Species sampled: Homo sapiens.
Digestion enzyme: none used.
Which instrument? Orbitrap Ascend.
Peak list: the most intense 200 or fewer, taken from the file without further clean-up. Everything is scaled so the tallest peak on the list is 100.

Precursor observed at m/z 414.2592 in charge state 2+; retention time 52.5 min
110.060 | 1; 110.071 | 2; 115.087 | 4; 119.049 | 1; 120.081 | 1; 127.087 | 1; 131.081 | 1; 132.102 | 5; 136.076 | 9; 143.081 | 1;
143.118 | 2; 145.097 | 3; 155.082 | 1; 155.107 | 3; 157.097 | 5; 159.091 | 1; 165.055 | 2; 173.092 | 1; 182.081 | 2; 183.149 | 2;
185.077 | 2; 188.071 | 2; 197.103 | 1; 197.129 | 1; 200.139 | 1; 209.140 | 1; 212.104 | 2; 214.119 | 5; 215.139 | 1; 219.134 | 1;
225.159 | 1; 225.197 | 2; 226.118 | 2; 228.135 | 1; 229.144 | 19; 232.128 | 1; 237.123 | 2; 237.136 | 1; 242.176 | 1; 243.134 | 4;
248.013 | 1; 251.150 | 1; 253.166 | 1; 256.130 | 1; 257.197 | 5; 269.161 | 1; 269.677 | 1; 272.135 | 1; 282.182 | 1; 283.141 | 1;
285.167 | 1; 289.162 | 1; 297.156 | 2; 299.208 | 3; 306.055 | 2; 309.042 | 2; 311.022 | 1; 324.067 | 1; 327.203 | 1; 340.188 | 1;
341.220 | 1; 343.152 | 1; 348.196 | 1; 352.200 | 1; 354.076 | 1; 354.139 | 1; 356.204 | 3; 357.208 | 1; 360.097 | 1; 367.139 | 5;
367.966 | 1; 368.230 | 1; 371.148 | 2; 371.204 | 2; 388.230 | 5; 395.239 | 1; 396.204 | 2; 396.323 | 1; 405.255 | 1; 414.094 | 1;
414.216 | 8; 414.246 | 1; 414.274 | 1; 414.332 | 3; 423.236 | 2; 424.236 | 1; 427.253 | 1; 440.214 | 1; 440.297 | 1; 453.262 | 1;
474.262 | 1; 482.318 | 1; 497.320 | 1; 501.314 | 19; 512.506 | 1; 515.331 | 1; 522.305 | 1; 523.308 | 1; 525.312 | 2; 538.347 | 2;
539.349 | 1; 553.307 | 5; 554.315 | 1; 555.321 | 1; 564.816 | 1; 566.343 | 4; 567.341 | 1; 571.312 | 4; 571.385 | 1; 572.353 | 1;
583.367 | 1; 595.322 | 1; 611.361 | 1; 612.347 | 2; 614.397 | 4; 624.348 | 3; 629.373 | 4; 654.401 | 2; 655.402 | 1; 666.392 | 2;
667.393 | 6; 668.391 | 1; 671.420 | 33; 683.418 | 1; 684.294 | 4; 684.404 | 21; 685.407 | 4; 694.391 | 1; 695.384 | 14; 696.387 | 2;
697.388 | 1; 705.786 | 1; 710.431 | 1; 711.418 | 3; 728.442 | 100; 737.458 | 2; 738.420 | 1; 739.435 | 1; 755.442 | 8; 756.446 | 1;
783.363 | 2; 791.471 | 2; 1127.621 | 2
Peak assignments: 728.44 y7; 671.42 y6; 501.31 y4; 214.12 b3; 388.23 y3; 157.10 b2; 614.40 y5; 711.42 y7-NH3; 299.21 a4; 371.20 y3-NH3; 327.20 b4; 497.32 int LIRN; 228.14 int GGL; 710.43 b7; 232.13 y2; 440.30 int GLIR; 341.22 int GGLI; 405.26 precursor-H2O++
Likeliest peptide: VGGLIRNV, 85% / VGGLLRNV, 10%
Mass alone cannot separate the I and L versions.
Error: +1.6 ppm
Share of listed intensity explained: 41%
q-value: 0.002
Measured neutral mass: 826.504 Da